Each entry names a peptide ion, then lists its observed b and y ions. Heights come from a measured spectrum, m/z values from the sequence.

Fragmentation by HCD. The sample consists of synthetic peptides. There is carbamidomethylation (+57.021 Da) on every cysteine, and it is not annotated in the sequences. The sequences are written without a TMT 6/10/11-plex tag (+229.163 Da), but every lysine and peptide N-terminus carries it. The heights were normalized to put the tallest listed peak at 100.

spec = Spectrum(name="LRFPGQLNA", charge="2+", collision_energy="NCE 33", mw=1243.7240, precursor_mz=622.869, ions=[(204.098,28,"y2"),(317.182,8,"y3"),(343.254,6,"b1"),(372.242,2,"b4²⁺"),(400.753,14,"b5²⁺"),(464.782,46,"b6²⁺"),(499.355,11,"b2"),(521.324,44,"b7²⁺"),(578.345,100,"b8²⁺"),(599.315,16,"y6"),(646.424,10,"b3"),(746.383,4,"y7"),(800.498,4,"b5"),(902.484,4,"y8"),(928.557,14,"b6"),(1041.641,7,"b7")])

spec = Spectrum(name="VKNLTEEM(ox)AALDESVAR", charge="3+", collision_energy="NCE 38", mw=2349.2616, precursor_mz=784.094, ions=[(175.119,88,"y1"),(246.156,9,"y2"),(329.239,33,"b1"),(343.752,15,"b2²⁺"),(345.224,8,"y3"),(400.773,47,"b3²⁺"),(432.257,43,"y4"),(457.315,39,"b4²⁺"),(507.839,35,"b5²⁺"),(561.299,100,"y5"),(572.361,61,"b6²⁺"),(636.882,69,"b7²⁺"),(676.326,22,"y6"),(686.497,5,"b2"),(710.400,11,"b8²⁺"),(745.918,5,"b9²⁺"),(789.410,21,"y7"),(800.539,13,"b3"),(860.447,23,"y8"),(913.624,5,"b4"),(931.484,37,"y9")])

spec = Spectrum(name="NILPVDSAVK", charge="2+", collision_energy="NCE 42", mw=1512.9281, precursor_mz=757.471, ions=[(344.213,100,"b1"),(376.276,37,"y1"),(457.297,71,"b2"),(475.344,15,"y2"),(546.381,7,"y3"),(570.381,42,"b3"),(633.413,25,"y4"),(667.434,1,"b4"),(748.440,10,"y5"),(766.502,2,"b5"),(847.509,2,"y6"),(881.529,6,"b6"),(944.561,26,"y7"),(968.561,2,"b7"),(1039.599,2,"b8"),(1057.646,4,"y8")])